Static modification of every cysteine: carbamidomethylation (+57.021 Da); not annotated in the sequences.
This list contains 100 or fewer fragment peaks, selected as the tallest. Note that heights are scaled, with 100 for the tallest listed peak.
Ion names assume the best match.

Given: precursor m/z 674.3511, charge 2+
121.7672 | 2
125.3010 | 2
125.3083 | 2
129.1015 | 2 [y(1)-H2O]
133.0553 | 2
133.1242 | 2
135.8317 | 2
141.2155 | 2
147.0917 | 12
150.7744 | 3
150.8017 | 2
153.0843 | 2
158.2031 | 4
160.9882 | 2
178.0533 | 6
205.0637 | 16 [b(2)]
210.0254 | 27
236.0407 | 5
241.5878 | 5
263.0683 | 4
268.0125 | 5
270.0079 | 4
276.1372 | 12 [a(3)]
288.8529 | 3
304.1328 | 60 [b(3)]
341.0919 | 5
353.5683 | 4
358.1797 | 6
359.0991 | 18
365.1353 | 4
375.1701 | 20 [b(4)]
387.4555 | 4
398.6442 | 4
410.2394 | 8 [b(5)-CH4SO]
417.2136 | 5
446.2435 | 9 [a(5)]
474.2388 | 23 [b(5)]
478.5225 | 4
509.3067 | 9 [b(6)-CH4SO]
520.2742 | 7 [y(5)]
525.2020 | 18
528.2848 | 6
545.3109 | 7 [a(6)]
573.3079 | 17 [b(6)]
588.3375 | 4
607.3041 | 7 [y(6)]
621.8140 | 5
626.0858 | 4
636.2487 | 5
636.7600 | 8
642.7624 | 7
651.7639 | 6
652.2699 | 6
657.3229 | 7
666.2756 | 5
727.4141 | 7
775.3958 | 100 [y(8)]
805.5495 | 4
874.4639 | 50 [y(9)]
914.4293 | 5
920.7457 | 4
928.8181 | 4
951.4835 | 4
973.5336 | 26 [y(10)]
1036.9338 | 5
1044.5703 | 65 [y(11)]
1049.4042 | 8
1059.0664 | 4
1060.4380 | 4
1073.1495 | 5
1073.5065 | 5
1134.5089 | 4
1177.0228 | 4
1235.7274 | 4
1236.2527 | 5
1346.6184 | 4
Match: M(+15.99)GVAVVPASTGNTK
Match probability: 99%
PTMs: oxidation on M1 | Explained intensity: 58% | Bond coverage: 7 of 13 | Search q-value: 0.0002 | From protein: Phenylacetate-coenzyme A ligase (cbdbA988, A0A916KML4) | Position in protein: 152-165 | Precursor neutral mass: 1346.688 Da | Stretches of unproven order: M1-G2, P7-A8, T10-K14

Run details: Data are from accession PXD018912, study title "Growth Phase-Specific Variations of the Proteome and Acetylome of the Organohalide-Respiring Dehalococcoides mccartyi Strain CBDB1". The sample was taken from Dehalococcoides mccartyi CBDB1. Experimental condition: strain: CBDB1; material: cells; medium: carbonate-buffered synthetic medium with acetate, hydrogen and 1,2,3-trichlorobenzene. Proteolytic enzyme: trypsin.